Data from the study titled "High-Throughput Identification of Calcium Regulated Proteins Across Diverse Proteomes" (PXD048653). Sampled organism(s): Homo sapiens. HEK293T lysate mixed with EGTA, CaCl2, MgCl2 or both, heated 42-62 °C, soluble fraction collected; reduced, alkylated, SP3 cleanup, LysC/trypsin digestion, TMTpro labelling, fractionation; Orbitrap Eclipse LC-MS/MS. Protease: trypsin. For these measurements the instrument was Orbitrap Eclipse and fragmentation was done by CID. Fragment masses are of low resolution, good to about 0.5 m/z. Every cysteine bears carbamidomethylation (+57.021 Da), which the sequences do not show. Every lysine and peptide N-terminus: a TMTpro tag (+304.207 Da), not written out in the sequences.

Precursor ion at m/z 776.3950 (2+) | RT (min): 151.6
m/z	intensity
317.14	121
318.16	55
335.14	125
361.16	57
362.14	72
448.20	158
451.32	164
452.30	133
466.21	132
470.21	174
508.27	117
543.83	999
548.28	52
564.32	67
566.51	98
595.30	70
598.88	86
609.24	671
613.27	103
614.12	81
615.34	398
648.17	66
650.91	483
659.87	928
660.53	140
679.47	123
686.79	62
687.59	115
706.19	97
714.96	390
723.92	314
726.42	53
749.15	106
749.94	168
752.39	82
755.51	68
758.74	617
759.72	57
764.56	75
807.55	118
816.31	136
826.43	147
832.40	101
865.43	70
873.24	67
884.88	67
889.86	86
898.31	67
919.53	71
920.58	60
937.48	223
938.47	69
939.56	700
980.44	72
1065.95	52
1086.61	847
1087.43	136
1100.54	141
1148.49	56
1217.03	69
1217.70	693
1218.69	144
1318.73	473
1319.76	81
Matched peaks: 335.14 is y(3) +TQS, 466.21 is y(4) +M, 613.27 is y(5) +F, 726.42 is y(6) +L, 937.48 is y(8) +PN, 1100.54 is y(9) +Y, 452.30 is b(1) +F, 615.34 is b(2) +Y, 826.43 is b(4) +PN, 939.56 is b(5) +L, 1086.61 is b(6) +F, 1217.70 is b(7) +M, 1318.73 is b(8) +T, 317.14 is y(3)-H2O, 448.20 is y(4)-H2O, 595.30 is y(5)-H2O, 919.53 is y(8)-H2O, 938.47 is y(8)+i, 1087.43 is b(6)+i, 1218.69 is b(7)+i, 1319.76 is b(8)+i
First choice: FYPNLFMTQS
Posterior probability: 99%
Mods: only the fixed ones
Calculated mass: 1550.7764 Da
Mass error: -0.6 ppm
Protein match: Vacuolar protein-sorting-associated protein 36 (VPS36, Q86VN1)
Neutral mass: 1550.775 Da
Order not fixed by the main ion series: P3-N4, Q9-S10